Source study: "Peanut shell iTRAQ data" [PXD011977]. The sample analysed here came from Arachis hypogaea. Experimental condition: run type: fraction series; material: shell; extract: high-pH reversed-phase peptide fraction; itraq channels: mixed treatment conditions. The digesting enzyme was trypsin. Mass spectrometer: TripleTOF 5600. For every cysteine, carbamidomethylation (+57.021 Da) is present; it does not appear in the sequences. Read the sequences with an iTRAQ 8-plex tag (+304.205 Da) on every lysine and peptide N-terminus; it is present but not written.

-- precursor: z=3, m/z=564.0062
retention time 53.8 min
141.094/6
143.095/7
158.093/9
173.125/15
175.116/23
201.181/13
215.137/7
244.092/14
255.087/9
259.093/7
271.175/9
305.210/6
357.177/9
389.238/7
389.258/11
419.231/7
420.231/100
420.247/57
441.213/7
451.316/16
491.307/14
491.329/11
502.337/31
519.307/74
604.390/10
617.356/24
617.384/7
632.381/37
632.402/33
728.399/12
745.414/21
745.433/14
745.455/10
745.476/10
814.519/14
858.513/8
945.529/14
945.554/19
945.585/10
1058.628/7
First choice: DVLLSLQDLTLR
Probability: 99%
Formula: C68[13C]7H132N19[15N]O23
Precursor mass error: -0.7 ppm
Explained intensity: 57%
Cleavages seen: 10 of 11
Neutral mass: 1688.997 Da
Peak identities:
m/z 519.307: b2
m/z 420.247: b1
m/z 632.402: b3
m/z 502.337: y4
m/z 617.356: y5
m/z 175.116: y1
m/z 745.414: y6
m/z 244.092: internal QD
m/z 945.529: y8
m/z 491.307: a2
m/z 728.399: y6-17
m/z 389.258: y3
m/z 945.585: b6
m/z 604.390: a3
m/z 745.476: b4
m/z 357.177: internal LQD
m/z 271.175: y2-17
m/z 158.093: y1-17
m/z 858.513: y7
m/z 1058.628: y9
m/z 215.137: internal LT
m/z 305.210: whole tag